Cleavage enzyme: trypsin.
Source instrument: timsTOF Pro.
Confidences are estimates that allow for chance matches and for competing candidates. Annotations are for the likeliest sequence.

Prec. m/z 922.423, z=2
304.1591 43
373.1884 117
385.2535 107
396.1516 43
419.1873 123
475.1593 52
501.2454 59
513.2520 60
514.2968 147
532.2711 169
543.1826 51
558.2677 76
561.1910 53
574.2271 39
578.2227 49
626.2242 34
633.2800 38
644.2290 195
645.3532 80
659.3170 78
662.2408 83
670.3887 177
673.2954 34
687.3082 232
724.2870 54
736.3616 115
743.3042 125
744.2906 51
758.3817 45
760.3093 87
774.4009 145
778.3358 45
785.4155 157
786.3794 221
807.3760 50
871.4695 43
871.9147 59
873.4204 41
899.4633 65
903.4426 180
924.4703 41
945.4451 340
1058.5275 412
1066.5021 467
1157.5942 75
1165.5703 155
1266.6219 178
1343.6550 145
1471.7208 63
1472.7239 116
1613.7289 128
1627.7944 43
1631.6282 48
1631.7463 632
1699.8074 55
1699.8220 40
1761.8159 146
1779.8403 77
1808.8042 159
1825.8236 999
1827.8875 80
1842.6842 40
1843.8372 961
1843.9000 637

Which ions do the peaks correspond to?
304.16: y2 | 419.19: y3 | 532.27: y4 | 645.35: y5 | 774.40: y6 | 903.44: y7 | 1066.50: y8 | 1165.57: y9 | 1266.62: y10 | 578.22: b5 | 778.34: b7 | 561.19: b5-NH3 | 662.24: b6-NH3 | 1843.84: parent

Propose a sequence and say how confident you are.
QTNSM(+15.99)TVYEEILDER
Posterior probability: 99%
Also possible: -
Likely co-fragmented peptide: VLC(+57.02)QGEVLC(+57.02)DGVELPR, 2+, precursor 922.46. Ions: 373.19: b3 | 385.25: y3 | 501.25: b4 | 514.30: y4 | 558.27: b5 | 670.39: y6 | 687.31: b6 | 785.42: y7 | 786.38: b7 | 899.46: b8 | 945.45: y8 | 1058.53: y9 | 1157.59: y10 | 1343.66: y12 | 1471.72: y13 | 1631.75: y14